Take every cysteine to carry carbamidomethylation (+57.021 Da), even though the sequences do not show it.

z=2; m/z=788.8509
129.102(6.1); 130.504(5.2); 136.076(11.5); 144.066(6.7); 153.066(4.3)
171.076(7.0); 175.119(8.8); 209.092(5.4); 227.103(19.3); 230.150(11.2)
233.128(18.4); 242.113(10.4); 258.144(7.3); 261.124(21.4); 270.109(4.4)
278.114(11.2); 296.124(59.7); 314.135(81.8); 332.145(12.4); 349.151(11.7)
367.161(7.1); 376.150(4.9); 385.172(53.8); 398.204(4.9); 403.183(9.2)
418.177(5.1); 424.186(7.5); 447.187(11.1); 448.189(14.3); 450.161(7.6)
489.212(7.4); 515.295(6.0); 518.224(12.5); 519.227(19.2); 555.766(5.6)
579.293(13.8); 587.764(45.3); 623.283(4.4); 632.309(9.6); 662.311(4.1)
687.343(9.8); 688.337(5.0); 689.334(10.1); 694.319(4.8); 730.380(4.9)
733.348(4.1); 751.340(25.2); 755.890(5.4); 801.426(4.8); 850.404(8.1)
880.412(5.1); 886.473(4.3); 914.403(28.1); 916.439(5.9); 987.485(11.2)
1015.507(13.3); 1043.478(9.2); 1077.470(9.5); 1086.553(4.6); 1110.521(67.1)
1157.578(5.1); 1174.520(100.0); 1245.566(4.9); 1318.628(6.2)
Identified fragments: 175.119 is y1 | 579.293 is y5 | 694.319 is y6 | 751.340 is y7 | 914.403 is y8 | 1077.470 is y9 | 1174.520 is y10 | 587.764 is y10^2 | 1245.566 is y11 | 623.283 is y11^2 | 144.066 is b1 | 332.145 is b3 | 403.183 is b4 | 515.295 is y5-CH4SO | 687.343 is y7-CH4SO | 850.404 is y8-CH4SO | 1110.521 is y10-CH4SO | 555.766 is y10-CH4SO^2 | 227.103 is b2-H2O | 314.135 is b3-H2O | 385.172 is b4-H2O | 233.128 is int(PY-CO) | 258.144 is int(SAV) | 261.124 is int(PY) | 424.186 is int(PYY) | 136.076 is imm. Y
Top candidate: (+42.01)-TTSAPYYGDSAVM(+15.99)R 99%
Modifications: acetylation on the N-terminus and oxidation on M13; Formula: C67H101N17O25S; Monoisotopic mass: 1575.6875 Da; Mass error: -0.2 ppm; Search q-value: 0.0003; Order not fixed by the main ion series: T2-S3, S10-M13

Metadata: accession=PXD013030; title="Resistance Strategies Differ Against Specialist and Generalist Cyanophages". Recorded for this sample: organism: Synechococcus; treatment: cyanophage infection. The sample was digested using trypsin. Acquired on Q Exactive with HCD.